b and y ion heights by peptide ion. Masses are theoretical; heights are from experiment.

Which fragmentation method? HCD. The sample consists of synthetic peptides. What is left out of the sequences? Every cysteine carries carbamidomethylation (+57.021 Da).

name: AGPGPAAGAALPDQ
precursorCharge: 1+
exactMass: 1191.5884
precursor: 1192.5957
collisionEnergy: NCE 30
mz_values: [147.076, 226.119, 262.103, 283.140, 359.156, 380.193, 451.230, 472.240, 522.267, 543.277, 579.289, 614.314, 650.326, 671.336, 721.363, 742.373, 834.447, 910.463, 931.500, 967.484, 1046.526, 1064.537, 1121.559]
intensity_values: [5.0, 4.0, 5.0, 9.0, 83.0, 35.0, 60.0, 20.0, 67.0, 2.0, 28.0, 1.0, 51.0, 5.0, 83.0, 3.0, 100.0, 6.0, 2.0, 1.0, 5.0, 17.0, 2.0]
ion: ["y1", "b3", "y2", "b4", "y3", "b5", "b6", "y4", "b7", "y5", "b8", "y6", "b9", "y7", "b10", "y8", "b11", "y10", "b12", "y11", "b13", "y12", "y13"]

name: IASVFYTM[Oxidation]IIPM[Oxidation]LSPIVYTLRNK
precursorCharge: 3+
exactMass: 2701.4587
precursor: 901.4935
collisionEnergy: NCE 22
mz_values: [185.128, 272.160, 371.229, 518.297, 552.332, 595.848, 681.361, 774.434, 782.408, 794.452, 830.976, 887.518, 929.444, 961.036, 1011.560, 1042.528, 1093.092, 1103.657, 1155.612, 1166.626, 1216.160, 1259.676, 1295.195]
intensity_values: [18.5, 11.1, 14.8, 18.5, 11.1, 3.7, 11.1, 100.0, 3.7, 3.7, 40.7, 29.6, 7.4, 25.9, 66.7, 11.1, 70.4, 7.4, 18.5, 74.1, 7.4, 18.5, 3.7]
ion: ["b2", "b3", "b4", "b5", "y9^2+", "y10^2+", "b6", "y13^2+", "b7", "y6", "y14^2+", "y15^2+", "b8", "y16^2+", "y17^2+", "b9", "y18^2+", "y9", "b10", "y19^2+", "y20^2+", "y21^2+", "y22^2+"]

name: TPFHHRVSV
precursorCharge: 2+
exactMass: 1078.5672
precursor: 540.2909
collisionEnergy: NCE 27
mz_values: [199.108, 346.176, 367.706, 388.701, 438.235, 441.241, 460.288, 481.751, 483.235, 489.767, 597.347, 620.294, 734.406, 881.474]
intensity_values: [16.0, 11.0, 46.0, 19.0, 30.0, 89.0, 18.0, 28.0, 28.0, 100.0, 84.0, 10.0, 71.0, 42.0]
ion: ["b2", "b3", "y6^2+", "b6^2+", "b7^2+", "y7^2+", "y4", "b8^2+", "b4", "y8^2+", "y5", "b5", "y6", "y7"]

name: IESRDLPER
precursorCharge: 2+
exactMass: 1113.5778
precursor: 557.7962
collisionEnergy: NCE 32
mz_values: [175.119, 243.134, 401.214, 436.733, 486.267, 501.254, 514.298, 601.294, 629.325, 714.378, 940.473]
intensity_values: [35.0, 7.0, 9.0, 100.0, 2.0, 3.0, 33.0, 29.0, 6.0, 9.0, 22.0]
ion: ["y1", "b2", "y3", "y7^2+", "b4", "y8^2+", "y4", "b5", "y5", "b6", "b8"]

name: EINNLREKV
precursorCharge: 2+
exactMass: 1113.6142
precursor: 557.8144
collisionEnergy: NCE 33
mz_values: [118.086, 243.134, 246.181, 357.177, 375.224, 379.730, 436.751, 471.220, 493.293, 499.275, 531.325, 644.409, 740.405, 758.452, 869.448, 872.495, 985.579, 997.543]
intensity_values: [4.0, 11.0, 7.0, 3.0, 2.0, 3.0, 13.0, 2.0, 9.0, 17.0, 18.0, 18.0, 5.0, 29.0, 7.0, 100.0, 2.0, 9.0]
ion: ["y1", "b2", "y2", "b3", "y3", "y6^2+", "y7^2+", "b4", "y8^2+", "b8^2+", "y4", "y5", "b6", "y6", "b7", "y7", "y8", "b8"]

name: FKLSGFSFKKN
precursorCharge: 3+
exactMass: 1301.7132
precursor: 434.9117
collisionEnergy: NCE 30
mz_values: [133.061, 261.156, 268.663, 276.171, 312.179, 389.251, 414.224, 457.742, 514.282, 533.308, 536.319, 578.330, 623.351, 770.420, 827.441, 914.473]
intensity_values: [52.0, 33.0, 10.0, 50.0, 16.0, 38.0, 32.0, 78.0, 100.0, 20.0, 29.0, 56.0, 49.0, 11.0, 27.0, 38.0]
ion: ["y1", "y2", "y4^2+", "b2", "y5^2+", "y3", "y7^2+", "b8^2+", "y9^2+", "b5", "y4", "y10^2+", "y5", "y6", "y7", "y8"]

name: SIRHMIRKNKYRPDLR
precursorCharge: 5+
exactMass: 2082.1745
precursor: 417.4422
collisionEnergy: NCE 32
mz_values: [175.119, 179.116, 201.123, 247.645, 250.645, 288.203, 313.166, 328.696, 341.540, 357.224, 397.232, 403.230, 410.227, 422.252, 447.758, 449.265, 474.275, 476.607, 486.960, 494.283, 511.806, 530.640, 568.827, 576.326, 595.344, 599.334, 625.324]
intensity_values: [20.0, 2.0, 5.0, 18.0, 5.0, 100.0, 2.0, 3.0, 1.0, 17.0, 5.0, 5.0, 14.0, 4.0, 1.0, 11.0, 9.0, 2.0, 46.0, 30.0, 2.0, 58.0, 2.0, 8.0, 5.0, 2.0, 2.0]
ion: ["y1", "b3^2+", "b2", "b4^2+", "y4^2+", "y2", "b5^2+", "y5^2+", "b8^3+", "b3", "y9^3+", "y3", "y6^2+", "b10^3+", "b7^2+", "y10^3+", "y7^2+", "b11^3+", "y11^3+", "b4", "b8^2+", "y12^3+", "b9^2+", "y13^3+", "y9^2+", "b14^3+", "b5"]

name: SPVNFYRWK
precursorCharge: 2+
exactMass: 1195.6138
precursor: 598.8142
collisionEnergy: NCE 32
mz_values: [147.113, 185.092, 284.160, 333.192, 398.203, 400.216, 432.722, 457.238, 489.293, 506.772, 525.761, 545.272, 555.298, 652.357, 799.425, 864.436, 913.468, 1012.536, 1050.516, 1109.589]
intensity_values: [15.0, 42.0, 16.0, 6.0, 10.0, 2.0, 4.0, 6.0, 9.0, 9.0, 2.0, 5.0, 40.0, 28.0, 34.0, 7.0, 100.0, 42.0, 5.0, 3.0]
ion: ["y1", "b2", "b3", "y2", "b4", "y5^2+", "b7^2+", "y6^2+", "y3", "y7^2+", "b8^2+", "b5", "y8^2+", "y4", "y5", "b7", "y6", "y7", "b8", "y8"]